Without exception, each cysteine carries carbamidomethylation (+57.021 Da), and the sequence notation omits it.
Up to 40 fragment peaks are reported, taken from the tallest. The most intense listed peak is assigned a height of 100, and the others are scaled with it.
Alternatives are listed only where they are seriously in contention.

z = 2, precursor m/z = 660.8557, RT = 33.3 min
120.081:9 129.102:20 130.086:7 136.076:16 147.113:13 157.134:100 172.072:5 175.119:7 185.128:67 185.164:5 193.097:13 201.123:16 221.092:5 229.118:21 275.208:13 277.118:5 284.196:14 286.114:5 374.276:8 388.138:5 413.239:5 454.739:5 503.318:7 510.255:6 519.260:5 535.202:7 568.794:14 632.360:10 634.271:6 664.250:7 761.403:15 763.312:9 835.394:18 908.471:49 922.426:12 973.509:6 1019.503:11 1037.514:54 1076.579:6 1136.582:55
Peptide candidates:
#1 AIVEFEEEVKK	0.99
Mods: none | Molecular formula: C60H97N13O20 | Bonds covered: 9 of 10 | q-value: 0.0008 | Observed mass: 1319.697 Da | Order not shown by the fragments: A1-I2
Ions assigned: 147.113 [y1] | 275.208 [y2] | 374.276 [y3] | 503.318 [y4] | 632.360 [y5] | 761.403 [y6] | 908.471 [y7] | 454.739 [y7^2] | 1037.514 [y8] | 519.260 [y8^2] | 1136.582 [y9] | 568.794 [y9^2] | 185.128 [b2] | 284.196 [b3] | 413.239 [b4] | 129.102 [y1-18] | 130.086 [y1-17] | 1019.503 [y8-18] | 510.255 [y8-18^2] | 157.134 [a2] | 201.123 [int. VE-28] | 229.118 [int. VE] | 277.118 [int. EF] | 535.202 [int. EFEE] | 120.081 [F immonium]

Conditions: Experimental condition: organism: Metallosphaera javensis and Candidatus Micrarchaeota ARM-1; material: whole cells; treatment: co-culture with symbiont ARM-1. Proteins were subjected to digestion with trypsin. Data were collected with HCD fragmentation on Orbitrap Exploris 480.